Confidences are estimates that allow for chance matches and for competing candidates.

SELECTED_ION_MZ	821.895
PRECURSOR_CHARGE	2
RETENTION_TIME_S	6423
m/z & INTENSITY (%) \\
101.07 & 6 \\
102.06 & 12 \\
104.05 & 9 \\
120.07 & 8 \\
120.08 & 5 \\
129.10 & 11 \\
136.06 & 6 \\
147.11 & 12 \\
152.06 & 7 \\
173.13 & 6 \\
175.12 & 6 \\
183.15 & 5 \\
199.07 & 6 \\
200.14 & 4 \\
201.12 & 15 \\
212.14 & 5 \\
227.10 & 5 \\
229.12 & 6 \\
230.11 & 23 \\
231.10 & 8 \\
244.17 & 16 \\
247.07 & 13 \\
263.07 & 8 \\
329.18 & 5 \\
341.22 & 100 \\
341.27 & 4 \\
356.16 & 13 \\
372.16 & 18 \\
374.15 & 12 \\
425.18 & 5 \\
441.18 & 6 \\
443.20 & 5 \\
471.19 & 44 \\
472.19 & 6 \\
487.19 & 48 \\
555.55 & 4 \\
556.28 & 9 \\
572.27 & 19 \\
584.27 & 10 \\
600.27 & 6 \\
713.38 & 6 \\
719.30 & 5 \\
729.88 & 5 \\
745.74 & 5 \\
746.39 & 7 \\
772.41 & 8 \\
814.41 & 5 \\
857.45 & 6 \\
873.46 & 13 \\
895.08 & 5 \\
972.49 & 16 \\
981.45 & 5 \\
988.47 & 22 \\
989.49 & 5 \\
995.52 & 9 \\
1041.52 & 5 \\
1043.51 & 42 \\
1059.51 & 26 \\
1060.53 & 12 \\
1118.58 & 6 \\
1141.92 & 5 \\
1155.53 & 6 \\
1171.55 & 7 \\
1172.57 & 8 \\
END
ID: (-17.03)-QLMDIADTGNIM(+15.99)PPK
Probability correct: 0.98
Elemental formula: C70H115N17O24S2
Calculated mass: 1641.7742 Da
Intensity explained: 40%
Cleavages seen: 10 of 14
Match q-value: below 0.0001
Observed mass: 1641.775 Da
Order not shown by the fragments: Q1-M3, G9-I11
Peak identities: 101.07 (Q immonium), 104.05 (M immonium), 129.10 (y1-H2O), 147.11 (y1), 244.17 (y2), 341.22 (y3), 356.16 (b3), 471.19 (b4), 556.28 (a5), 584.27 (b5), 772.41 (y7), 873.46 (y8), 988.47 (y9), 1059.51 (y10), 1155.53 (b11)

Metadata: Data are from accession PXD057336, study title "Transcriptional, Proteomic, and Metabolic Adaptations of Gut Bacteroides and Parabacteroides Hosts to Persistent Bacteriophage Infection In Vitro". Digest: trypsin. The fragmentation method was HCD, and the measurements were made on Orbitrap Exploris 480.